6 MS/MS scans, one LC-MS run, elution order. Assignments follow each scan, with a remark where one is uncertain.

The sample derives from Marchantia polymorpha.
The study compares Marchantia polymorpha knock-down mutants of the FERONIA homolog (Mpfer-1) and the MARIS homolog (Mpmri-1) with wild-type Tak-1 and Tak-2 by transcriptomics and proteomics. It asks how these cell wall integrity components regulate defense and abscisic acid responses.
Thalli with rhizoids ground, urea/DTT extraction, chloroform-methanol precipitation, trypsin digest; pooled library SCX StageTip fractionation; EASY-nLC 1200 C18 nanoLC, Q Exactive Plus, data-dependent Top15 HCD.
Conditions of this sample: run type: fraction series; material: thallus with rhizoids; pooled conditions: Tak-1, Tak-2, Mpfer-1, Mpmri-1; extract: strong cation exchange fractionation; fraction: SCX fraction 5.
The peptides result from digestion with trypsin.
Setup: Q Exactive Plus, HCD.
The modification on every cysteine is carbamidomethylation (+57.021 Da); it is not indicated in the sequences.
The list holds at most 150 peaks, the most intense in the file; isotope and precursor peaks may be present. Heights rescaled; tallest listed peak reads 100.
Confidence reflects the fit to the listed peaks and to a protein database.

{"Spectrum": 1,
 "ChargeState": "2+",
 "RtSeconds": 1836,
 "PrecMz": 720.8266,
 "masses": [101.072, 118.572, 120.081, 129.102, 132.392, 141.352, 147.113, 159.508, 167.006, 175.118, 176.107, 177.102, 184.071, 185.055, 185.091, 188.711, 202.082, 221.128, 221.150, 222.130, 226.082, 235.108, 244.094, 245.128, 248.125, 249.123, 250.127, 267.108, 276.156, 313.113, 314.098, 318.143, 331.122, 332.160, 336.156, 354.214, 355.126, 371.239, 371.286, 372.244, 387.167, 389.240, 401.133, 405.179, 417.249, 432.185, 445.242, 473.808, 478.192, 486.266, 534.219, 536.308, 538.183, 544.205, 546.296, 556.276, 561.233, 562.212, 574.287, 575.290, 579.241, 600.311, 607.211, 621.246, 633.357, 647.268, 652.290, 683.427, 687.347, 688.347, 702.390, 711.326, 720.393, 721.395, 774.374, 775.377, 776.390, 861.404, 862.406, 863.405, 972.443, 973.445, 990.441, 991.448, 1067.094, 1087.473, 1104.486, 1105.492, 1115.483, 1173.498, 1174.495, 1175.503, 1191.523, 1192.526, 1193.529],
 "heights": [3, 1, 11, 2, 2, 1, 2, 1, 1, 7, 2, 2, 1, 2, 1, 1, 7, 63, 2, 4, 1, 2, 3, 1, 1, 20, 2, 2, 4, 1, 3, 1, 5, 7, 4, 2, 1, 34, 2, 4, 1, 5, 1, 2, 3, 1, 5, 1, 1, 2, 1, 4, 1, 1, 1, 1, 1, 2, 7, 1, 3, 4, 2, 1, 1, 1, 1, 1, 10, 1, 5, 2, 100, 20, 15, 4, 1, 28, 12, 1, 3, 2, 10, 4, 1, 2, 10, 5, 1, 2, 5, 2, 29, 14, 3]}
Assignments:
* 175.118 = y1
* 371.239 = y3
* 486.266 = y4
* 600.311 = y5
* 687.347 = y6
* 774.374 = y7
* 861.404 = y8
* 990.441 = y9
* 1104.486 = y10
* 1191.523 = y11
* 249.123 = b2
* 336.156 = b3
* 579.241 = b5
* 354.214 = y3-NH3
* 972.443 = y9-H2O
* 1087.473 = y10-NH3
* 1173.498 = y11-H2O
* 1174.495 = y11-NH3
* 318.143 = b3-H2O
* 432.185 = b4-H2O
* 561.233 = b5-H2O
* 562.212 = b5-NH3
* 221.128 = a2
* 711.326 = prec-H2O²⁺
* 184.071 = int SN-H2O
* 202.082 = int SN
* 226.082 = int NE-H2O
* 235.108 = int FS
* 244.094 = int NE
* 313.113 = int SNE-H2O
* 331.122 = int SNE
* 478.192 = int FSNE
* 120.081 = Imm-F
* 222.130 = a2 iso1
* 250.127 = b2 iso1
* 372.244 = y3 iso1
* 688.347 = y6 iso1
* 775.377 = y7 iso1
* 862.406 = y8 iso1
* 863.405 = y8 iso2
* 973.445 = y9-H2O iso1
* 991.448 = y9 iso1
* 1105.492 = y10 iso1
* 1175.503 = y11-NH3 iso1
* 1192.526 = y11 iso1
* 1193.529 = y11 iso2
Potential peptides:
- TFSNESSSNDPVR at M+1, probability 99%

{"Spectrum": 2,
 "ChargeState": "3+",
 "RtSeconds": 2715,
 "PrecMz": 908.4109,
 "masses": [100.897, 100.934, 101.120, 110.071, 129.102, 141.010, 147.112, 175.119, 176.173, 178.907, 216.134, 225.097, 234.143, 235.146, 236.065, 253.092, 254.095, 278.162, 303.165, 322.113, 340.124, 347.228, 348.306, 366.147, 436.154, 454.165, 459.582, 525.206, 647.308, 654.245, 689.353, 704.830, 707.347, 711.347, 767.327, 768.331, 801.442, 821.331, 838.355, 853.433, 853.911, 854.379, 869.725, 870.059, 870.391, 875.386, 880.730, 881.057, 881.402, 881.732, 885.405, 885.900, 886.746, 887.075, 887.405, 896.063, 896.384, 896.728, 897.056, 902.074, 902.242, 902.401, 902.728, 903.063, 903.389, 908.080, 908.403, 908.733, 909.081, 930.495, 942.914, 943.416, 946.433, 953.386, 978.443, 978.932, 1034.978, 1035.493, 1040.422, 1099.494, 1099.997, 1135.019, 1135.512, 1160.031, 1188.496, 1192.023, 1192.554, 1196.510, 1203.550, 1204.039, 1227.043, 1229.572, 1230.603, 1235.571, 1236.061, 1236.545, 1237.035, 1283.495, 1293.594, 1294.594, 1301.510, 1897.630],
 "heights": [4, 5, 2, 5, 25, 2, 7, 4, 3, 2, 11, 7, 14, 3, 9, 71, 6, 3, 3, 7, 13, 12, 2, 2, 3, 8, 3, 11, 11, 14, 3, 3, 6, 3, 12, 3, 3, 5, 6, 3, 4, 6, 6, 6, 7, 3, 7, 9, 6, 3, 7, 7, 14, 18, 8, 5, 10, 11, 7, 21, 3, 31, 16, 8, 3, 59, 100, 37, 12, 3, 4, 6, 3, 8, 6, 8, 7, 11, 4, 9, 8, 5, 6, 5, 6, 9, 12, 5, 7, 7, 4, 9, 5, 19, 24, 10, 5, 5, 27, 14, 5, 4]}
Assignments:
* 147.112 = y1
* 234.143 = y2
* 347.228 = y3
* 707.347 = y7
* 854.379 = y8
* 1293.594 = y12
* 647.308 = y12²⁺
* 711.347 = y13²⁺
* 885.405 = y17²⁺
* 942.914 = y18²⁺
* 978.443 = y19²⁺
* 1034.978 = y20²⁺
* 1099.494 = y21²⁺
* 1135.019 = y22²⁺
* 1192.023 = y23²⁺
* 1235.571 = y24²⁺
* 869.725 = y25³⁺
* 253.092 = b2
* 340.124 = b3
* 454.165 = b4
* 525.206 = b5
* 654.245 = b6
* 767.327 = b7
* 838.355 = b8
* 953.386 = b9
* 1040.422 = b10
* 1301.510 = b13
* 1188.496 = b23²⁺
* 129.102 = y1-H2O
* 216.134 = y2-H2O
* 689.353 = y7-H2O
* 1227.043 = y24-NH3²⁺
* 322.113 = b3-H2O
* 436.154 = b4-H2O
* 821.331 = b8-NH3
* 1283.495 = b13-H2O
* 1236.545 = b24-NH3²⁺
* 225.097 = a2
* 902.074 = prec-H2O³⁺
* 303.165 = int SSK
* 110.071 = Imm-H
* 235.146 = y2 iso1
* 254.095 = b2 iso1
* 768.331 = b7 iso1
* 870.059 = y25³⁺ iso1
* 870.391 = y25³⁺ iso2
* 885.900 = y17²⁺ iso1
* 902.401 = prec-H2O³⁺ iso1
* 902.728 = prec-H2O³⁺ iso2
* 903.063 = prec-H2O³⁺ iso3
* 943.416 = y18²⁺ iso1
* 1099.997 = y21²⁺ iso1
* 1135.512 = y22²⁺ iso1
* 1294.594 = y12 iso1
Potential peptides:
- DHSNAELADSSSSKPDNLM[+15.9949]GSTDLSK at M+1, probability 99%

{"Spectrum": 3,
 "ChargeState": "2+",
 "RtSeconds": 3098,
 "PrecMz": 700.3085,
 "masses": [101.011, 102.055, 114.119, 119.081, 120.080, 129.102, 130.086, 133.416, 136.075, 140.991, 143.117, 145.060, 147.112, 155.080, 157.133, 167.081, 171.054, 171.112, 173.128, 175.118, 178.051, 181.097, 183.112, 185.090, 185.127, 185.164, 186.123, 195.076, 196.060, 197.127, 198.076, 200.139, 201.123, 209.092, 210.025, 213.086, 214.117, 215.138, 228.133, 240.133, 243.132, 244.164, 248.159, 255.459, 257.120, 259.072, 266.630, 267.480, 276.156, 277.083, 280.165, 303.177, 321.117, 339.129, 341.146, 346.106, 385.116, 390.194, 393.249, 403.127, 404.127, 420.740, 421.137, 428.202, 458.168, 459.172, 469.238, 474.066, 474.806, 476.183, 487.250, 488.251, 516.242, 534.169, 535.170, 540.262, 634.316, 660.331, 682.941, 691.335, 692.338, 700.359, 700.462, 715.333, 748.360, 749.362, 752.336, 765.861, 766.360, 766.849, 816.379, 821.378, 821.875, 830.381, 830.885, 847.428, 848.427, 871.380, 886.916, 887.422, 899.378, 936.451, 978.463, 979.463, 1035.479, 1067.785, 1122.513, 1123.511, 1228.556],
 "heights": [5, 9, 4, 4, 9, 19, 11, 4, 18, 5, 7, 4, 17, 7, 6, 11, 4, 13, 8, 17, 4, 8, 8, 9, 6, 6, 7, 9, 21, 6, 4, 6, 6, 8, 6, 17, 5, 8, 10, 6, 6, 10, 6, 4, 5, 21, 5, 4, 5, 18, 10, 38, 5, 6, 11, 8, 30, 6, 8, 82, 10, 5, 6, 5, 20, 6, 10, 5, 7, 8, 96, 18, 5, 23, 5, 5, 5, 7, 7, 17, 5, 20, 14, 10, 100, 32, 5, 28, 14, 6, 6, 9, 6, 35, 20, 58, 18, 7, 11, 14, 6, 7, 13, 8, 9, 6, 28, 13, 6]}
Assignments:
* 147.112 = y1
* 276.156 = y2
* 390.194 = y4
* 487.250 = y5
* 634.316 = y6
* 691.335 = y7
* 748.360 = y8
* 847.428 = y9
* 978.463 = y10
* 1035.479 = y11
* 1122.513 = y12
* 277.083 = b2
* 421.137 = b4
* 129.102 = y1-H2O
* 130.086 = y1-NH3
* 469.238 = y5-H2O
* 213.086 = b2-CH4SO
* 259.072 = b2-H2O
* 346.106 = b3-H2O
* 403.127 = b4-H2O
* 534.169 = b5-H2O
* 102.055 = a1
* 145.060 = int SG
* 155.080 = int PG
* 214.117 = int VGG
* 341.146 = int PGGE
* 120.080 = Imm-F
* 404.127 = b4-H2O iso1
* 488.251 = y5 iso1
* 535.170 = b5-H2O iso1
* 692.338 = y7 iso1
* 749.362 = y8 iso1
* 848.427 = y9 iso1
* 979.463 = y10 iso1
* 1123.511 = y12 iso1
Potential peptides:
- EM[+15.9949]SGMVGGFPGGEK at M+1, probability 99%

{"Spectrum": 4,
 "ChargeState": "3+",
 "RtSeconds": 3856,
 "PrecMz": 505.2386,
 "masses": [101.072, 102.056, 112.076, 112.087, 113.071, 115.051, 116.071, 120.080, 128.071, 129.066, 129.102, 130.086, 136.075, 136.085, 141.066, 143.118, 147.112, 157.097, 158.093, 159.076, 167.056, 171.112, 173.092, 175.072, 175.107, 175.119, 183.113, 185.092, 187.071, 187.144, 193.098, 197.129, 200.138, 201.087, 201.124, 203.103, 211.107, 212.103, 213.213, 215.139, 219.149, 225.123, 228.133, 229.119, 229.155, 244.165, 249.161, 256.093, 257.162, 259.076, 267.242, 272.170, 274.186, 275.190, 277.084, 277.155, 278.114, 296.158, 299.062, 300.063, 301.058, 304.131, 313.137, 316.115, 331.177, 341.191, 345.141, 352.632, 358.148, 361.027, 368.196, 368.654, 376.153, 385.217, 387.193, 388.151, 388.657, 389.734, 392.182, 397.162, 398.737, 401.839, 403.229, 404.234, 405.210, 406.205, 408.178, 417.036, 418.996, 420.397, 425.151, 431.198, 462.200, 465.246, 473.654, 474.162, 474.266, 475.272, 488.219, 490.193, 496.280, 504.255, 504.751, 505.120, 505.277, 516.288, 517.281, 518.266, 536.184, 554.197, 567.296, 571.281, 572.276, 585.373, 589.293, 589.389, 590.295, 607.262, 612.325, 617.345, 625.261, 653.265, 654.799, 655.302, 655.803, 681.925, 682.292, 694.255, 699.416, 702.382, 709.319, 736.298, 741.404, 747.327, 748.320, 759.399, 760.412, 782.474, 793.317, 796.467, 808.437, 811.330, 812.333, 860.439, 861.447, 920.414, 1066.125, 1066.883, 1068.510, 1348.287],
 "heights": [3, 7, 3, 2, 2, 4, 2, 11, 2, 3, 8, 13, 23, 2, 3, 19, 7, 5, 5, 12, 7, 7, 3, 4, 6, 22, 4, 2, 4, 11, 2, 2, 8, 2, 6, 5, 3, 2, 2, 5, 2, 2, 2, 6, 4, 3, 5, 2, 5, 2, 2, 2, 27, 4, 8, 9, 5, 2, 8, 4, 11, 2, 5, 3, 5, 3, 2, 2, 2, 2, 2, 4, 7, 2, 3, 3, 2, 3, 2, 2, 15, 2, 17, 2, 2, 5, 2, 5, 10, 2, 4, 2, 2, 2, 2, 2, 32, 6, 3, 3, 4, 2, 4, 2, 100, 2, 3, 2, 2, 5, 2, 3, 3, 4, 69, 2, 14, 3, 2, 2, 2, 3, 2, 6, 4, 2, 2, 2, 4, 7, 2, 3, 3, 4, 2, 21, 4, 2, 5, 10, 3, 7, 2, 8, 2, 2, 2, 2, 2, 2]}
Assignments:
* 175.119 = y1
* 274.186 = y2
* 403.229 = y3
* 474.266 = y4
* 589.293 = y5
* 702.382 = y6
* 759.399 = y7
* 860.439 = y8
* 115.051 = b2
* 278.114 = b3
* 425.151 = b4
* 554.197 = b5
* 653.265 = b6
* 811.330 = b8
* 158.093 = y1-NH3
* 257.162 = y2-NH3
* 385.217 = y3-H2O
* 571.281 = y5-H2O
* 572.276 = y5-NH3
* 741.404 = y7-H2O
* 490.193 = b5-CH4SO
* 536.184 = b5-H2O
* 736.298 = b7-H2O
* 747.327 = b8-CH4SO
* 793.317 = b8-H2O
* 625.261 = a6
* 141.066 = int TG-H2O
* 143.118 = int GL-CO
* 159.076 = int TG
* 171.112 = int GL
* 173.092 = int AE-CO
* 183.113 = int VT-H2O
* 187.071 = int DA
* 201.087 = int AE
* 201.124 = int VT
* 211.107 = int EV-H2O
* 229.119 = int EV
* 259.076 = int M[+15.9949]E-H2O
* 277.084 = int M[+15.9949]E
* 316.115 = int DAE
* 376.153 = int M[+15.9949]EV
* 102.056 = Imm-E
* 112.087 = Imm-R-NH3
* 136.075 = Imm-Y
* 275.190 = y2 iso1
* 404.234 = y3 iso1
* 475.272 = y4 iso1
* 590.295 = y5 iso1
* 812.333 = b8 iso1
* 861.447 = y8 iso1
Potential peptides:
- GGYM[+15.9949]EVTGLDAEVR at M+1, probability 99%

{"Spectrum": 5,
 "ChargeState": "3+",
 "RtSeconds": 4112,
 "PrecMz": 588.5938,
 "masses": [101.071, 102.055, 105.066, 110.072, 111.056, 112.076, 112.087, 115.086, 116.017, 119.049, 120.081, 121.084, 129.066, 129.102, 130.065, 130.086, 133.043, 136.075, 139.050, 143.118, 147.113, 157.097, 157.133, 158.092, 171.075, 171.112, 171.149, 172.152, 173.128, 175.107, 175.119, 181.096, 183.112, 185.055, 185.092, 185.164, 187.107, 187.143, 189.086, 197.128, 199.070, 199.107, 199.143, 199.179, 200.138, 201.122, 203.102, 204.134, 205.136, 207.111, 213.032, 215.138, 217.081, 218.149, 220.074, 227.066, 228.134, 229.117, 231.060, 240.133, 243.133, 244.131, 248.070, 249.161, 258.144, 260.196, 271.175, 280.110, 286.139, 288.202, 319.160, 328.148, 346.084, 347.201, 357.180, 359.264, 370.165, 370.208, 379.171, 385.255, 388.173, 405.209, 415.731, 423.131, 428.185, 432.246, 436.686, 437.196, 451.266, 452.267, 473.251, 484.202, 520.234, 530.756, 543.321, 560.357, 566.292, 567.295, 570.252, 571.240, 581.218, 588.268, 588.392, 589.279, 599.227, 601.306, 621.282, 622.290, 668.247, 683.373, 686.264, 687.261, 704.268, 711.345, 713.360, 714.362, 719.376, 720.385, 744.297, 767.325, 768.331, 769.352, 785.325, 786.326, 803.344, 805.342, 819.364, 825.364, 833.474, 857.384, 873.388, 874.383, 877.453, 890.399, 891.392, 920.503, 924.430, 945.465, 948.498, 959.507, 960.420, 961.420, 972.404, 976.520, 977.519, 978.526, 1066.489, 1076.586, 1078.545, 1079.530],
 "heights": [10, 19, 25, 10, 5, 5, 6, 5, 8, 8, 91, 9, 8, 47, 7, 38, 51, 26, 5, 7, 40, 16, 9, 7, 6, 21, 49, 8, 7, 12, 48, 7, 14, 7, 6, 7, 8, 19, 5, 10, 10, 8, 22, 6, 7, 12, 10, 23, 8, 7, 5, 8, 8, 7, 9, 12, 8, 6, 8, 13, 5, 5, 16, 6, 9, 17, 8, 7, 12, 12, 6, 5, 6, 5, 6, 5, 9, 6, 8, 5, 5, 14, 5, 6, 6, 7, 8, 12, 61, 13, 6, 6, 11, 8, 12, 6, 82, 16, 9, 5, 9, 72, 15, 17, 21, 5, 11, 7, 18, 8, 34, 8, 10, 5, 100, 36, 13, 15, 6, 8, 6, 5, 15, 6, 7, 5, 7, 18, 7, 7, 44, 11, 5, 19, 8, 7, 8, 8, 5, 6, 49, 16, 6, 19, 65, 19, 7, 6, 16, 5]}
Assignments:
* 175.119 = y1
* 288.202 = y2
* 451.266 = y3
* 566.292 = y4
* 713.360 = y5
* 357.180 = y5²⁺
* 873.388 = y6
* 437.196 = y6²⁺
* 960.420 = y7
* 704.268 = b6
* 803.344 = b7
* 158.092 = y1-NH3
* 271.175 = y2-NH3
* 428.185 = y6-H2O²⁺
* 227.066 = b2-H2O
* 484.202 = b4-H2O
* 599.227 = b5-H2O
* 686.264 = b6-H2O
* 785.325 = b7-H2O
* 436.686 = b8-H2O²⁺
* 102.055 = a1
* 217.081 = a2
* 423.131 = int CFD
* 112.087 = Imm-R-NH3
* 120.081 = Imm-F
* 133.043 = Imm-C(cam)
* 136.075 = Imm-Y
* 121.084 = Imm-F iso1
* 452.267 = y3 iso1
* 567.295 = y4 iso1
* 714.362 = y5 iso1
* 786.326 = b7-H2O iso1
* 874.383 = y6 iso1
* 961.420 = y7 iso1
Potential peptides:
- EDEKDSVSCFDYLR at M+1, probability 99%

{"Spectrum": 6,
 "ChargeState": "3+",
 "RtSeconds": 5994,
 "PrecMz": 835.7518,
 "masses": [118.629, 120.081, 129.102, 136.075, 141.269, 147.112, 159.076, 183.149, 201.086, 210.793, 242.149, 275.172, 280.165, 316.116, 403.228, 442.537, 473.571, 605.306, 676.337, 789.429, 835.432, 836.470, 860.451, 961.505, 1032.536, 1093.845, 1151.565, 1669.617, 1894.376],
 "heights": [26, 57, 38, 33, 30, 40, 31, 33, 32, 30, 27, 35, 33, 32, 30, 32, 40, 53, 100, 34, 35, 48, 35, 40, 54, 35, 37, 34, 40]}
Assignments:
* 147.112 = y1
* 275.172 = y3
* 403.228 = y5
* 605.306 = y7
* 676.337 = y8
* 789.429 = y9
* 860.451 = y10
* 961.505 = y11
* 1032.536 = y12
* 316.116 = b3
* 129.102 = y1-H2O
* 1151.565 = y25-NH3²⁺
* 159.076 = a2
* 201.086 = int AE
Potential peptides:
- N[+0.9840]AEASGNSLMSPISIATALAMAGAGAK, probability 70%
- NAEASGN[+0.9840]SLMSPISIATALAMAGAGAK, probability 10%
- NAEASGNSLMSPISIATALAMAGAGAK at M+1, probability 10%